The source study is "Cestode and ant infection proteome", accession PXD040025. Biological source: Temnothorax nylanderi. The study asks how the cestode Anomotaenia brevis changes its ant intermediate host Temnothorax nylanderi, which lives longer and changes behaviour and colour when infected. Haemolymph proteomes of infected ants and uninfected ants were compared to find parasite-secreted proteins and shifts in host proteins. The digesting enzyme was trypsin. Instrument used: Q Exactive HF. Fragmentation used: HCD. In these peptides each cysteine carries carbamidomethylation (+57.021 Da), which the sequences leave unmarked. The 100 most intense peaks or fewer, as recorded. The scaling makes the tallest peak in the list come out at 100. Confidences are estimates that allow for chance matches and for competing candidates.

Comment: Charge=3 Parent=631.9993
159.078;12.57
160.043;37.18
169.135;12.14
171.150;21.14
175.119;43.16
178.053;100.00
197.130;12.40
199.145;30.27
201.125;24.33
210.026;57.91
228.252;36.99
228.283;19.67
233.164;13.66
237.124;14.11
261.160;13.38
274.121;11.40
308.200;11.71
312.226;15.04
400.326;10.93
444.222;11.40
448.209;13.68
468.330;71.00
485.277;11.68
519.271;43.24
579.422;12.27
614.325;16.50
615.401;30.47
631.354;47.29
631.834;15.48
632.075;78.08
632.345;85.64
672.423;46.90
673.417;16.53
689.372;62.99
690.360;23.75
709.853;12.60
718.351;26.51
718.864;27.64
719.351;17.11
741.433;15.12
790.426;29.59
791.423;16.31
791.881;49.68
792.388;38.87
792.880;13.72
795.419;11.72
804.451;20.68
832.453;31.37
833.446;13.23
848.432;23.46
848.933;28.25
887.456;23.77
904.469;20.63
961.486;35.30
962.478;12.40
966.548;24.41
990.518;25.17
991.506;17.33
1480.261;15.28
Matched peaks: 175.119 y1 +R, 519.271 y4 +CAL, 689.372 y6 +GL, 790.426 y7 +T, 904.469 y8 +N, 961.486 y9 +G, 468.330 b4, 615.401 b5 +F, 308.200 b5++, 672.423 b6 +G, 832.453 b7 +C, 990.518 b9 +TG, 444.222 y8-NH3++, 804.451 a7, 312.226 internal-VVI, 791.423 y7 iso1
Best candidate: RVVIFGCTGNTGLCALR (prob. 0.99)
Monoisotopic mass: 1892.9713 Da; Precursor mass error: +2.5 ppm; Intensity explained: 31%; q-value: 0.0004; Neutral mass: 1892.976 Da